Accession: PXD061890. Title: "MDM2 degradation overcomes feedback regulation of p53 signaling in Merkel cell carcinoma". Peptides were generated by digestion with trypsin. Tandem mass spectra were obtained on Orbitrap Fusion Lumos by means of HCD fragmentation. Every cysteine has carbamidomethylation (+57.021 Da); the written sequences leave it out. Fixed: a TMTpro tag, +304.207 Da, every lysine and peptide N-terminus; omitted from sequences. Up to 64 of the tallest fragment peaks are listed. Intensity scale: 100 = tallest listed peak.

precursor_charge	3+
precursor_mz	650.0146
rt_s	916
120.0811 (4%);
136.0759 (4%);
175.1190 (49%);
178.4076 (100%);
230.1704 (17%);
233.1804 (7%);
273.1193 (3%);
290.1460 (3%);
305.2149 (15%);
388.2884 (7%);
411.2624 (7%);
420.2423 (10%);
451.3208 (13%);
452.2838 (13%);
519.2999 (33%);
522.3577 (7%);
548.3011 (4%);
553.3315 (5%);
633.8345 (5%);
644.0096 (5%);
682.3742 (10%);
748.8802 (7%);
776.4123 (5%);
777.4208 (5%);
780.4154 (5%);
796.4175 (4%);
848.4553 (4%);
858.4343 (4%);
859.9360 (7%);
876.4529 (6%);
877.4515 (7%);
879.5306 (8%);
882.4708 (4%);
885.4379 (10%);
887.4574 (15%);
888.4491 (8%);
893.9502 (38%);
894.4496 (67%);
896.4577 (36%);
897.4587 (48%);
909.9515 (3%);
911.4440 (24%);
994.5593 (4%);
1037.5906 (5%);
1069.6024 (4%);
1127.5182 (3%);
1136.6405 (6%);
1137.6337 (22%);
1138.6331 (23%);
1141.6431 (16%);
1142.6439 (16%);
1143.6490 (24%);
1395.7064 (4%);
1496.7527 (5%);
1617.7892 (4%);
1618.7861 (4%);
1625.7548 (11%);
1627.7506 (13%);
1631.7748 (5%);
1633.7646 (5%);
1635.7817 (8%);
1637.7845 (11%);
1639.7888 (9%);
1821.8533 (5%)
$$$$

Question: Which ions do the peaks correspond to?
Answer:
175.1190 y1
290.1460 y2
411.2624 y4++
1037.5906 y6
519.2999 y6++
633.8345 y8++
1395.7064 y9
1496.7527 y10
748.8802 y10++
452.2838 b1
553.3315 b2
682.3742 b3
796.4175 b4
911.4440 b5
1127.5182 b7
780.4154 b8++
887.4574 b10++
273.1193 y2-NH3
644.0096 parent-H2O+++
120.0811 imm(F)
305.2149 cleaved tag

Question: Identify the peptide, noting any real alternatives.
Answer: FTENDSEKVDR - 99%